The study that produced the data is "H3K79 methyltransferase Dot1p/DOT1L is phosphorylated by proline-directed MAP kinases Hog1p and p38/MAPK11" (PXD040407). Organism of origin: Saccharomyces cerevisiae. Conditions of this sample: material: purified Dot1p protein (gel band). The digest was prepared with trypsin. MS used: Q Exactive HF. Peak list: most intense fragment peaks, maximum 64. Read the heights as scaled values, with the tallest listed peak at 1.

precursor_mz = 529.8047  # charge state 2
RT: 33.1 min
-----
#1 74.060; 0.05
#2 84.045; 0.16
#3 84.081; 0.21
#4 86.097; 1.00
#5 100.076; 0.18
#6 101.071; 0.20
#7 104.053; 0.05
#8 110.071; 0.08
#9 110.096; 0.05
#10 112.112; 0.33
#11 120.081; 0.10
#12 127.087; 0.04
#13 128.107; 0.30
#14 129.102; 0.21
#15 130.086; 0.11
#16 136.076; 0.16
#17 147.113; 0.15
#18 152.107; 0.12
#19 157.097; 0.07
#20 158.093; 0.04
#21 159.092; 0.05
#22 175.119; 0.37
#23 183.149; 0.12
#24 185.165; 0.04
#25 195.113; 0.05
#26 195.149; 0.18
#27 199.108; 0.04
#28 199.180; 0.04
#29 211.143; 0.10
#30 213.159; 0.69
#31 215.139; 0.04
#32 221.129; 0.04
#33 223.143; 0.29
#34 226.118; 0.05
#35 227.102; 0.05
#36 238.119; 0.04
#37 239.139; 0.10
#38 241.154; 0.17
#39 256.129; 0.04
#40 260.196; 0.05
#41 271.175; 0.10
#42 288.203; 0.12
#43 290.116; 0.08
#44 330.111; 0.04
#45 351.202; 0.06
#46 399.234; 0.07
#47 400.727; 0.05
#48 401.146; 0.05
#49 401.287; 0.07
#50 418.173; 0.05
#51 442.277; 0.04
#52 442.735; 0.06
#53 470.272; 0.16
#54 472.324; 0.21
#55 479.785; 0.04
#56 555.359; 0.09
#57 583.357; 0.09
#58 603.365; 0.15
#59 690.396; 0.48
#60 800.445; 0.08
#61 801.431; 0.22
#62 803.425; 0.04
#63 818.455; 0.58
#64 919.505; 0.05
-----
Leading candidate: [Delta:H(2)C(2)]-LTQSMAIIR
Match probability: 0.85
Could also be: something unlisted (0.15)
Matched intensity: 62% | Cleavages seen: 8 of 8 | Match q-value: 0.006 | Species: Schistosoma japonicum | Observed mass: 1057.595 Da | Order not shown by the fragments: none
Explained peaks:
-----
#1 74.060; 0.05 [immonium T]
#2 84.045; 0.16 [immonium Q-NH3]
#3 84.081; 0.21 [none]
#4 86.097; 1.00 [immonium L/I]
#5 100.076; 0.18 [none]
#6 101.071; 0.20 [immonium Q]
#7 104.053; 0.05 [immonium M]
#8 110.071; 0.08 [none]
#9 110.096; 0.05 [none]
#10 112.112; 0.33 [a1]
#11 120.081; 0.10 [none]
#12 127.087; 0.04 [none]
#13 128.107; 0.30 [none]
#14 129.102; 0.21 [none]
#15 130.086; 0.11 [none]
#16 136.076; 0.16 [none]
#17 147.113; 0.15 [none]
#18 152.107; 0.12 [none]
#19 157.097; 0.07 [none]
#20 158.093; 0.04 [y1-NH3]
#21 159.092; 0.05 [none]
#22 175.119; 0.37 [y1]
#23 183.149; 0.12 [none]
#24 185.165; 0.04 [none]
#25 195.113; 0.05 [none]
#26 195.149; 0.18 [none]
#27 199.108; 0.04 [none]
#28 199.180; 0.04 [none]
#29 211.143; 0.10 [none]
#30 213.159; 0.69 [a2]
#31 215.139; 0.04 [none]
#32 221.129; 0.04 [none]
#33 223.143; 0.29 [b2-H2O]
#34 226.118; 0.05 [none]
#35 227.102; 0.05 [none]
#36 238.119; 0.04 [none]
#37 239.139; 0.10 [none]
#38 241.154; 0.17 [b2]
#39 256.129; 0.04 [none]
#40 260.196; 0.05 [none]
#41 271.175; 0.10 [y2-NH3]
#42 288.203; 0.12 [y2]
#43 290.116; 0.08 [int SMA]
#44 330.111; 0.04 [none]
#45 351.202; 0.06 [b3-H2O]
#46 399.234; 0.07 [none]
#47 400.727; 0.05 [y7-H2O++]
#48 401.146; 0.05 [none]
#49 401.287; 0.07 [y3]
#50 418.173; 0.05 [int QSMA]
#51 442.277; 0.04 [none]
#52 442.735; 0.06 [none]
#53 470.272; 0.16 [none]
#54 472.324; 0.21 [y4]
#55 479.785; 0.04 [none]
#56 555.359; 0.09 [none]
#57 583.357; 0.09 [none]
#58 603.365; 0.15 [y5]
#59 690.396; 0.48 [y6]
#60 800.445; 0.08 [y7-H2O]
#61 801.431; 0.22 [y7-NH3]
#62 803.425; 0.04 [none]
#63 818.455; 0.58 [y7]
#64 919.505; 0.05 [y8]
-----